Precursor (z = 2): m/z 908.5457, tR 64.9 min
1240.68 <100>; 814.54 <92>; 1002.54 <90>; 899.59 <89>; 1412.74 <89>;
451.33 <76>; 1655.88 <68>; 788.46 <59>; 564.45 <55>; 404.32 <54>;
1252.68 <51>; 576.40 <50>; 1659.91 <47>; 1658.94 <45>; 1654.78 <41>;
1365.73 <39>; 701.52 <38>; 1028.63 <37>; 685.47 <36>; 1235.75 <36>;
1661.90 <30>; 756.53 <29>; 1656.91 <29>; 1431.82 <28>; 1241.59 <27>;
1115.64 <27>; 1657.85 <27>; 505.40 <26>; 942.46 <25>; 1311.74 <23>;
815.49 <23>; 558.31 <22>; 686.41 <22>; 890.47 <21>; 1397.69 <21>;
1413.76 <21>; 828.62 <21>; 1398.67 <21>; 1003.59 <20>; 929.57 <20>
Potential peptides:
* (+304.21)-VTAPDVDLHLK(+304.21) | firm, 99%
Mods: a TMTpro tag on the N-terminus and a TMTpro tag on K11 | Matched intensity: 67% | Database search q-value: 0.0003 | From protein: Neuroblast differentiation-associated protein AHNAK (AHNAK, Q09666) | Position in protein: 4916-4926 | Order not shown by the fragments: P4-D5
Ion assignments: 404.32: b1+; 451.33: y1+; 505.40: b2+; 558.31: b3-H2O+; 564.45: y2+; 576.40: b3+; 701.52: y3+; 788.46: b5+; 814.54: y4+; 815.49: y4+ M+1; 899.59: prec-H2O++; 929.57: y5+; 1002.54: b7+; 1003.59: b7+ M+1; 1028.63: y6+; 1115.64: b8+; 1240.68: y8+; 1241.59: y8+ M+1; 1252.68: b9+; 1311.74: y9+; 1365.73: b10+; 1412.74: y10+; 1413.76: y10+ M+1

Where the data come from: Species sampled: Homo sapiens. Recorded for this sample: strain: neuroblastoma cell line expressing inducible ALK-BirA*; material: cells; extract: streptavidin pull-down of biotinylated proteins. Proteolysis was carried out with trypsin. The fragmentation method was CID, and the measurements were made on Orbitrap Fusion Lumos. Fragment masses are of low resolution, good to about 0.5 m/z.